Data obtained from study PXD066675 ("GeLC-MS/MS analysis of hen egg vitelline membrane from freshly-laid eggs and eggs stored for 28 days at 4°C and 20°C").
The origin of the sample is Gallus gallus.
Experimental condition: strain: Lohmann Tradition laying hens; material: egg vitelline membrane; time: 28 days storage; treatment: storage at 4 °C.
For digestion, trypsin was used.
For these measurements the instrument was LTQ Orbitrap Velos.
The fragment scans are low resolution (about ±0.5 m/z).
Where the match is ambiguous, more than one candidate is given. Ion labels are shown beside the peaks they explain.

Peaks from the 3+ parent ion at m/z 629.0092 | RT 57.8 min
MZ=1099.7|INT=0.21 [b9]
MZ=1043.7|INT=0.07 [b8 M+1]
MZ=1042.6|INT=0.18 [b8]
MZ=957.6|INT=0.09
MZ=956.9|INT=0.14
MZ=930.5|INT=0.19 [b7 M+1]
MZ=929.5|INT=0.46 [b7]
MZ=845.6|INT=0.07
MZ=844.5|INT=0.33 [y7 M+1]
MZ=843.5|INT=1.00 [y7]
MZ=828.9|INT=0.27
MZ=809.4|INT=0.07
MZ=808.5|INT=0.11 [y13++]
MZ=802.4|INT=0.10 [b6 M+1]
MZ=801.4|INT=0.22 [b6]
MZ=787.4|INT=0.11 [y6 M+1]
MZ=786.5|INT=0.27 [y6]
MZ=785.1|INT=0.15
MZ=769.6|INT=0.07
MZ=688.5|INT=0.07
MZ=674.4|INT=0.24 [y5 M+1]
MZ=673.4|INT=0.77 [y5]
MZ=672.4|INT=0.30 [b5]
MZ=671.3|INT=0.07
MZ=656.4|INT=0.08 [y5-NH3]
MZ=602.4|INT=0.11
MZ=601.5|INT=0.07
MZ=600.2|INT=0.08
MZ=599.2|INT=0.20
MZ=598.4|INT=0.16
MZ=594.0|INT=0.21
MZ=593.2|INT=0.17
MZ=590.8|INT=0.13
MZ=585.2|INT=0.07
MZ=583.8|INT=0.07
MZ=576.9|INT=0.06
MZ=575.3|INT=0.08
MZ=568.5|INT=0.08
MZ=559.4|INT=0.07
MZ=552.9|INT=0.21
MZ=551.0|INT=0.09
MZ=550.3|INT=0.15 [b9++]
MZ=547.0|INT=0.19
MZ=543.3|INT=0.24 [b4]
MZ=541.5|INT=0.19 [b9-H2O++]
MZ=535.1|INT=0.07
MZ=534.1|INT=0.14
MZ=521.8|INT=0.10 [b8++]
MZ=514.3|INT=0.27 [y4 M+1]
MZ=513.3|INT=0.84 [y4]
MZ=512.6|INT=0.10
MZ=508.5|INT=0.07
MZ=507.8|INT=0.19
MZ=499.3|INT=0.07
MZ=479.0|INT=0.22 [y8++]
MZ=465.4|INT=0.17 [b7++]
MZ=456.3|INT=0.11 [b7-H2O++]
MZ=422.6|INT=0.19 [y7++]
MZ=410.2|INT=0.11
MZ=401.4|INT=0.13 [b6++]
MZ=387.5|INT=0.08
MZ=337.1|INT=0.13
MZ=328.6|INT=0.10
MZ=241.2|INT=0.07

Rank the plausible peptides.
IRC[+57.0215]LEEQLGLC[+57.0215]PLKR
Est. probability: 99%

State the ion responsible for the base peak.
m/z 843.5 = y7; the last 7 residues (GLCPLKR), charge 1+.

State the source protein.
Gallinacin-11 (GAL11, Q6IV20), residues 83 to 97; it is shared, with other genes numbering 1.

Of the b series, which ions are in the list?
b4, b5, b6, b7, b8 and b9.